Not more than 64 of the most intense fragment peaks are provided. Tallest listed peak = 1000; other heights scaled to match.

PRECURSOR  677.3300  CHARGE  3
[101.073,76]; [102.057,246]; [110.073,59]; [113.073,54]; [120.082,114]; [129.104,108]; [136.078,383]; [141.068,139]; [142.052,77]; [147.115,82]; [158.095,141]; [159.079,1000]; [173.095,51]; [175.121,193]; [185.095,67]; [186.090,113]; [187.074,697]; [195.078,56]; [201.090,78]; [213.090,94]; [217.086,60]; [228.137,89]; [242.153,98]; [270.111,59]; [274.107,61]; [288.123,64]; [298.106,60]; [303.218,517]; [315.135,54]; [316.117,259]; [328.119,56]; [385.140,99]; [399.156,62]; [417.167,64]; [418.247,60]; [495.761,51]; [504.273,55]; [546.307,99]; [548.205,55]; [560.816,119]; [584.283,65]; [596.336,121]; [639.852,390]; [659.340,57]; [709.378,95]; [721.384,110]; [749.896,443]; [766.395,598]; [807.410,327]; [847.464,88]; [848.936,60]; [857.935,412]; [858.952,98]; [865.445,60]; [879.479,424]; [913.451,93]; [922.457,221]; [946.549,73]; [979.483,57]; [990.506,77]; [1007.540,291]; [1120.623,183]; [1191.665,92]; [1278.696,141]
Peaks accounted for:
101.073: imm(Q)
102.057: imm(E)
136.078: imm(Y)
158.095: y1-NH3
159.079: a2
173.095: internal AE-CO
175.121: y1
187.074: b2
201.090: internal AE
217.086: internal TD
242.153: internal LQ
274.107: internal TDG
288.123: a3
298.106: b3-H2O
303.218: y2
316.117: b3
399.156: b4-H2O
417.167: b4
418.247: y3
495.761: y8-NH3++
504.273: y8++
546.307: y4
560.816: y9++
596.336: y10++
639.852: y11++
709.378: y5
721.384: y12++
749.896: y13++
766.395: y6
807.410: y14++
848.936: y15-H2O++
857.935: y15++
879.479: y7
913.451: y16-H2O++
922.457: y16++
990.506: y8-NH3
1007.540: y8
1120.623: y9
1191.665: y10
1278.696: y11
Assignment: N(deam)AETDGYSALQLGYQDKR
Estimated confidence: 98%
Modified residues: deamidation on N1
Formula: C86H132N24O33
Monoisotopic mass: 2028.9389 Da
Mass error: +14.4 ppm
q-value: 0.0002
Neutral mass: 2028.968 Da

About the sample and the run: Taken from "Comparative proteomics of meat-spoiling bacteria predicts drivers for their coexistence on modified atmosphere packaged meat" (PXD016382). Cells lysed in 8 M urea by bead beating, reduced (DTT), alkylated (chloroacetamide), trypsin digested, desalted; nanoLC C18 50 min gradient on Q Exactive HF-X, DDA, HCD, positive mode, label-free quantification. Experimental condition: material: bacterial cells; medium: meat simulation medium; time: exponential growth phase. The enzyme used for digestion was trypsin. The instrument was Q Exactive HF-X, and the fragmentation method was HCD.